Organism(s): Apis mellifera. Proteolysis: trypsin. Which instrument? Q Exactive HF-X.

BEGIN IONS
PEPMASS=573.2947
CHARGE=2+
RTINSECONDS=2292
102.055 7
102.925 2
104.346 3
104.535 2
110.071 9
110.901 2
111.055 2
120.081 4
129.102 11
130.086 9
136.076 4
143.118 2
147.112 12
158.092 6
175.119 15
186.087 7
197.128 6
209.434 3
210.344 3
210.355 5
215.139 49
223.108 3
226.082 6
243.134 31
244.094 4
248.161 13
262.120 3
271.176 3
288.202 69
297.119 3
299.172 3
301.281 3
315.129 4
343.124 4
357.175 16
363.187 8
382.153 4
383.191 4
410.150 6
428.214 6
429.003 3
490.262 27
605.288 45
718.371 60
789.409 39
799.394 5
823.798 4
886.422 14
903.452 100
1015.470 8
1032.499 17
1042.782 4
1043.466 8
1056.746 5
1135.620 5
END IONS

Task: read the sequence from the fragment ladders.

For the precursor at m/z 573.2947 in charge state 2+, the neutral mass is 1144.575 Da.

The y ladder begins at 19.018 (water plus a proton) and is read from the C-terminus:
y1 175.119: +156.101 = R
y2 288.202: +113.083 = L/I
y4 490.262: +202.060 = possibly A + M, or D + S (order not shown)
y5 605.288: +115.026 = D
y6 718.371: +113.083 = L/I
y7 789.409: +71.038 = A
y8 903.452: +114.043 = N
y9 1032.499: +129.047 = E
From the last y ion up to MH+: 113.08 = L/I

The b-ion series, read from the N-terminus, with a start of 1.007 (one proton):
b2 243.134: +242.127 = possibly E + L/I, or K + N (order not shown)
b3 357.175: +114.041 = N
b4 428.214: +71.039 = A

The steps fix LENALD(202.060 Da)LR, where a mass stands for residues that they leave open. Mass does not tell L from I, so L stands for either.

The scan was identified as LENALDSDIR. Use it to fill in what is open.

202.060 = SD (calculated 202.059)
The whole peptide comes to 1144.572 Da, against 1144.575 measured.

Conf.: confident
Peak identities: 175.119 [y1]; 288.202 [y2]; 490.262 [y4]; 605.288 [y5]; 718.371 [y6]; 789.409 [y7]; 903.452 [y8]; 1032.499 [y9]; 243.134 [b2]; 357.175 [b3]; 428.214 [b4]; 158.092 [y1-NH3]; 271.176 [y2-NH3]; 886.422 [y8-NH3]; 1015.470 [y9-NH3]; 215.139 [a2]; 186.087 [internal NA]; 226.082 [internal EN-H2O]; 244.094 [internal EN]; 297.119 [internal ENA-H2O]; 299.172 [internal NAL]; 315.129 [internal ENA]; 102.055 [imm. E]